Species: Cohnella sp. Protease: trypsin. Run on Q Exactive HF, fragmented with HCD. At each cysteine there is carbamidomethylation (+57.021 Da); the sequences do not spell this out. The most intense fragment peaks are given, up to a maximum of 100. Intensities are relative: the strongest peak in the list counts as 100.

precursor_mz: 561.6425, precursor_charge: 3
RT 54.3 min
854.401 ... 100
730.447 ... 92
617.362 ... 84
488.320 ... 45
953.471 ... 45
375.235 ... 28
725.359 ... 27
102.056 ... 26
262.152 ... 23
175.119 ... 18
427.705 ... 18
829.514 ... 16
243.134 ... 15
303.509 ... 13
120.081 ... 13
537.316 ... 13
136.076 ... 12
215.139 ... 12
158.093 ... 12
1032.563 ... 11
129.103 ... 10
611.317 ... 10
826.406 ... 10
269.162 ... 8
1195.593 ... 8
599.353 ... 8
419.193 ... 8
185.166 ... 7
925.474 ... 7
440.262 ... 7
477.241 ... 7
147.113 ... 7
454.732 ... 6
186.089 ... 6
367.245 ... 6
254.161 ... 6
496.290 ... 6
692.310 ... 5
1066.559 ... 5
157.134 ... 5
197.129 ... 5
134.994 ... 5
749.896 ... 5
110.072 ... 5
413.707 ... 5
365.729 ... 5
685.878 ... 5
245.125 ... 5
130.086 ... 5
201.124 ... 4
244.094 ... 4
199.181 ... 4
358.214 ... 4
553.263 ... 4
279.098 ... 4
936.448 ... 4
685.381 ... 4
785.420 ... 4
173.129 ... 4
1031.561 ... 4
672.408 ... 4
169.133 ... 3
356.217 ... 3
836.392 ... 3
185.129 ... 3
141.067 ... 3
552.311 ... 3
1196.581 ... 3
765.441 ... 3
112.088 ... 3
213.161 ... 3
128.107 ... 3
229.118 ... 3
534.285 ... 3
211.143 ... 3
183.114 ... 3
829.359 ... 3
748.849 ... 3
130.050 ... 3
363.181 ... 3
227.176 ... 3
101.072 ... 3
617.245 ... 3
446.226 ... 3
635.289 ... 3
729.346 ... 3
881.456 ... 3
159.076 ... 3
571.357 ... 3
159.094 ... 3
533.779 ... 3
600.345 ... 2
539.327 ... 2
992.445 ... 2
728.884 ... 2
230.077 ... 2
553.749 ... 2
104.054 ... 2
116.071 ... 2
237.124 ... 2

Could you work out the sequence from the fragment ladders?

The 3+ precursor ion, m/z 561.6425, has neutral mass 1681.906 Da.

The y ladder begins at 19.018 (water plus a proton) and is read from the C-terminus:
y1 175.119: +156.101 = R
y2 262.152: +87.033 = S
y3 375.235: +113.083 = L/I
y4 488.320: +113.085 = L/I
y5 617.362: +129.042 = E
y6 730.447: +113.085 = L/I
y7 829.514: +99.067 = V
Gap between the last y ion and the whole peptide (MH+): 853.40 = a gap that this step does not resolve

b series, N-terminal end first, starting from the mass of a proton (1.007):
b2 254.161: +253.154 = a gap that could be P + R
b3 367.245: +113.084 = L/I
b4 496.290: +129.045 = E
b5 611.317: +115.027 = D
b6 725.359: +114.042 = N
b7 854.401: +129.042 = E
b8 953.471: +99.070 = V
b9 1066.559: +113.088 = L/I
b10 1195.593: +129.034 = E

These steps get as far as [gap 253.154]LEDNEVLELLSR, leaving the gaps open. Any L could be I.

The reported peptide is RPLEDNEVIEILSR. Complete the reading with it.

RP weighs 253.154, for the gap of 253.154.
Its calculated mass is 1681.900 Da, and the precursor gives 1681.906.

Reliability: almost certain, 99%
Matched peaks: {"175.119": "y1", "262.152": "y2", "375.235": "y3", "488.320": "y4", "617.362": "y5", "730.447": "y6", "365.729": "y6²⁺", "829.514": "y7", "254.161": "b2", "367.245": "b3", "496.290": "b4", "611.317": "b5", "725.359": "b6", "363.181": "b6²⁺", "854.401": "b7", "427.705": "b7²⁺", "953.471": "b8", "477.241": "b8²⁺", "1066.559": "b9", "533.779": "b9²⁺", "1195.593": "b10", "158.093": "y1-NH3", "245.125": "y2-NH3", "358.214": "y3-NH3", "599.353": "y5-H2O", "600.345": "y5-NH3", "836.392": "b7-H2O", "419.193": "b7-NH3²⁺", "936.448": "b8-NH3", "826.406": "a7", "925.474": "a8", "173.129": "int LS-CO", "183.114": "int LS-H2O", "185.166": "int VI-CO", "199.181": "int IL-CO", "201.124": "int LS", "211.143": "int PL", "213.161": "int VI", "215.139": "int LE-CO", "227.176": "int IL", "229.118": "int EV", "230.077": "int DN", "243.134": "int LE", "244.094": "int NE", "356.217": "int IEI", "102.056": "E immonium", "112.088": "R-NH3 immonium", "534.285": "b9²⁺ 13C"}